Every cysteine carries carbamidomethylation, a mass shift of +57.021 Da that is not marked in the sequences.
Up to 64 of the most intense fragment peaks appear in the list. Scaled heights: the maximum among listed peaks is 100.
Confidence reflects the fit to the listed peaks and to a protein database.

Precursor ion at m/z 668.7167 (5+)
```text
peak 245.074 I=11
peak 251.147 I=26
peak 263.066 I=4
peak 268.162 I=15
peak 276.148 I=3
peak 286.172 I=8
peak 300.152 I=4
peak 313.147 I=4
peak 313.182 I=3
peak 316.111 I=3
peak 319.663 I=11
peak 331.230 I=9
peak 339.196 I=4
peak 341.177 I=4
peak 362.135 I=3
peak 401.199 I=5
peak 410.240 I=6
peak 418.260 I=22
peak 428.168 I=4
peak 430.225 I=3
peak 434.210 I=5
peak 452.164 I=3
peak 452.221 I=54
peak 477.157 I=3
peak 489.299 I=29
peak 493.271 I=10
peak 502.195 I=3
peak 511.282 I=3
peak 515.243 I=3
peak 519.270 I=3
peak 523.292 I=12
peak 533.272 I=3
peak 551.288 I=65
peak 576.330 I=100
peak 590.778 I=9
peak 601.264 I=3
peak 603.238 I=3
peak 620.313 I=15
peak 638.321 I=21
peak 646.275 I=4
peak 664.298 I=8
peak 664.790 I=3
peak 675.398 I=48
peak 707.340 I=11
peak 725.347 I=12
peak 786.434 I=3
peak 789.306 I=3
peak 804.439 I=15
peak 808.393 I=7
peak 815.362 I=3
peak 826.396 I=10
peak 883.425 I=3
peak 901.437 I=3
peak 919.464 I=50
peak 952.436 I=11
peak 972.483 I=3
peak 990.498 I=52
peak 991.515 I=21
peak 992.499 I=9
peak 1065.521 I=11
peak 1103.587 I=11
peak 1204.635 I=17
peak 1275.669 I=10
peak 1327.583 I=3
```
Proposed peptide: HLSNVSSTGS(+79.97)IDM(+15.99)VDSPQLATLADEVSASLAK
Confidence: 0.95
Formula: C136H228N37O56PS
Cleavages seen: 18 of 31
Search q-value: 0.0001
Precursor neutral mass: 3338.547 Da
Order not shown by the fragments: H1-L2, S3-N4, S10-L19, L30-K32
Interpreted peaks:
| m/z | ion |
|---|---|
| 576.330 | y_6 |
| 551.288 | b_5 |
| 452.221 | b_4 |
| 990.498 | y_10 |
| 919.464 | y_9 |
| 675.398 | y_7 |
| 489.299 | y_5 |
| 251.147 | b_2 |
| 418.260 | y_4 |
| 638.321 | b_6 |
| 1204.635 | y_12 |
| 804.439 | y_8 |
| 620.313 | b_6-H2O |
| 268.162 | int(LAT-H2O) |
| 523.292 | a_5 |
| 725.347 | b_7 |
| 319.663 | b_6 2+ |
| 707.340 | b_7-H2O |
| 1065.521 | b_11-H3PO4 |
| 1103.587 | y_11 |
| 245.074 | int(DE) |
| 952.436 | b_10-H3PO4 |
| 826.396 | b_8 |
| 1275.669 | y_13 |
| 590.778 | b_12-H3PO4 2+ |
| 331.230 | y_3 |
| 286.172 | int(LAT) |
| 664.298 | b_13-H3PO4 2+ |
| 808.393 | b_8-H2O |
| 401.199 | int(TLAD) |
| 434.210 | b_4-H2O |
| 263.066 | int(DM(+15.99)) |
| 300.152 | int(LAD) |
| 313.147 | int(SPQ) |
| 316.111 | int(ADE) |
| 1327.583 | b_13-H3PO4 |
| 883.425 | b_9 |
| 511.282 | int(PQLAT) |
| 533.272 | b_11-H3PO4 2+ |
| 313.182 | int(QLA) |
| 972.483 | y_10-H2O |
| 786.434 | y_8-H2O |
| 477.157 | int(DM(+15.99)VD) |
| 362.135 | int(DM(+15.99)V) |
| 276.148 | b_5 2+ |

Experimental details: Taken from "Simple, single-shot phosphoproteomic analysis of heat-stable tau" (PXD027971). Organisms in this study: Macaca mulatta and Rattus norvegicus. Enzyme used for proteolysis: trypsin. Note that the instrument was Q Exactive.